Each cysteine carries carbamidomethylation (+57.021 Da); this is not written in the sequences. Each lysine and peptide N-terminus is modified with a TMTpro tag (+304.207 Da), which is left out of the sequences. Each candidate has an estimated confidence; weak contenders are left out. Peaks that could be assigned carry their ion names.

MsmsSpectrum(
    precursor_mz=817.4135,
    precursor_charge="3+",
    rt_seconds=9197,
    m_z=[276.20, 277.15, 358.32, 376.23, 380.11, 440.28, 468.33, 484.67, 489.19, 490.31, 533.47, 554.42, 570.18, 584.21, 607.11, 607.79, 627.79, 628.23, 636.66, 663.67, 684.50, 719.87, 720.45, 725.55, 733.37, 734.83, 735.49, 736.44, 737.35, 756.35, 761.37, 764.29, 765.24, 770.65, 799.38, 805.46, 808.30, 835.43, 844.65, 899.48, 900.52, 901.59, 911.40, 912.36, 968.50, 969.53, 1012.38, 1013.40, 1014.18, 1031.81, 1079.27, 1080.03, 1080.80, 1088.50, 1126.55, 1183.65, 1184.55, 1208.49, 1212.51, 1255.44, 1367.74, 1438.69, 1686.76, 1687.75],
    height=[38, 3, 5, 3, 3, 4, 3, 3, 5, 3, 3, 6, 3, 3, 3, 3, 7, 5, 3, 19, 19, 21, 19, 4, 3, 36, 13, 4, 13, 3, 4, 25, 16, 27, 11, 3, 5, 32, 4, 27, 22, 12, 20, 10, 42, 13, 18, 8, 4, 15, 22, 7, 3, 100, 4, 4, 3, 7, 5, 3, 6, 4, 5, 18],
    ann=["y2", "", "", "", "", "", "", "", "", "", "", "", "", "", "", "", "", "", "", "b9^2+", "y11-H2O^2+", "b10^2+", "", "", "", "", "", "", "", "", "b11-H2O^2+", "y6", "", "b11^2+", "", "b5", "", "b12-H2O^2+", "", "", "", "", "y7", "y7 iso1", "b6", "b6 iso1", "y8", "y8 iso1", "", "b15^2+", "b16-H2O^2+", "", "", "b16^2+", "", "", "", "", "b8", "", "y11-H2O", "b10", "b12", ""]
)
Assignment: LGDNTYPFLLTFPDYLPC
Estimated confidence: 90%
Not ruled out: none close
Molecular formula: C110[13C]7H169N21[15N]2O32S | Theoretical neutral mass: 2449.2200 Da | From protein: S-arrestin (Sag, P20443) | Residues: 112-129 | Neutral mass: 2449.219 Da | Cleavage: one end was not made by the enzyme

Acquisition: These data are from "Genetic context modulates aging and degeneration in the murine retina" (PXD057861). The analysed material came from Mus musculus. Proteomics part of a multi-omics study of retinal aging across nine genetically diverse mouse strains (C57BL/6J, 129S1/SvImJ, NZO/HlLtJ, WSB/EiJ, CAST/EiJ, PWK/PhJ, NOD/ShiLtJ, A/J, BALB/cJ) at 4, 12 and 18+ months in both sexes. Retinal samples were randomized into TMTpro 16-plex multiplexes with a pooled carrier channel, so each run mixes strains and ages. Experimental condition: material: retina; mixed conditions: nine mouse strains at 4, 12 and 18 months, both sexes, plus pooled carrier channel. The proteins were cleaved with trypsin. The spectra come from Orbitrap Eclipse, and fragmentation was by CID. Expect fragment mass errors of up to 0.5 m/z.